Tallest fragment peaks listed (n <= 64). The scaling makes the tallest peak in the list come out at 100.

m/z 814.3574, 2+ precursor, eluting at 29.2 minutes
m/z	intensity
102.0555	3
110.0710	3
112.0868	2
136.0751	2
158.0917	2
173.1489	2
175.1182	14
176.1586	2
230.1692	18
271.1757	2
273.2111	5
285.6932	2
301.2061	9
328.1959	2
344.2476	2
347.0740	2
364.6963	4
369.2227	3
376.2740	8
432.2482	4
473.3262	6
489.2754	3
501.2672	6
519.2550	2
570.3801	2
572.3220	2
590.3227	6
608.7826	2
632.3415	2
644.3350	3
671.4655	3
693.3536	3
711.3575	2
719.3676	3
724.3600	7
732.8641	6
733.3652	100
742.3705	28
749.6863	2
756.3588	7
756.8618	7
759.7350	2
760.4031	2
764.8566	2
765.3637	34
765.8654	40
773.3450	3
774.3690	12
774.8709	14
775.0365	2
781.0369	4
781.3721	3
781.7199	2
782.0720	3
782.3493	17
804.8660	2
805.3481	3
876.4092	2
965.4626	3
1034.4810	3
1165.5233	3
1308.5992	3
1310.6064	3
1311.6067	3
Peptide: [TMT6plex]-AMS[Phospho]M[Oxidation]YETGSGLR (confidence 95%)
Modifications: a TMT 6/10/11-plex tag on the N-terminus, phosphorylation on S3 and oxidation on M4 | Formula: C61[13C]4H108N16[15N]O25PS2 | Monoisotopic mass: 1626.6986 Da | Mass error: +1.0 ppm | Intensity explained: 39% | Backbone bonds with an ion: 6 of 11 | Species: Danio rerio | Measured neutral mass: 1626.700 Da | Order not shown by the fragments: S3-Y5, G8-L11
Marked peaks: 102.0555 is imm E, 112.0868 is imm R-NH3, 136.0751 is imm Y, 158.0917 is y1-NH3, 175.1182 is y1, 230.1692 is cleaved tag, 271.1757 is y2-NH3, 273.2111 is a1, 301.2061 is b1, 328.1959 is y3-NH3, 432.2482 is b2, 489.2754 is y5, 501.2672 is b3-H3PO4, 590.3227 is y6, 719.3676 is y7, 765.3637 is p-H3PO4++, 765.8654 is p-H3PO4++ M+1, 782.3493 is p-CH4SO++, 805.3481 is p-H2O++, 965.4626 is y9-CH4SO

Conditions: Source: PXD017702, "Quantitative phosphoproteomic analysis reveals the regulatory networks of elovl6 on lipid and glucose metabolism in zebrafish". The sample was taken from Danio rerio. Experimental condition: material: liver; extract: IMAC phosphopeptide enrichment; tmt mix: wild type and elovl6 knockout livers. The peptides result from digestion with trypsin. Spectra from Q Exactive Plus, fragmentation method HCD.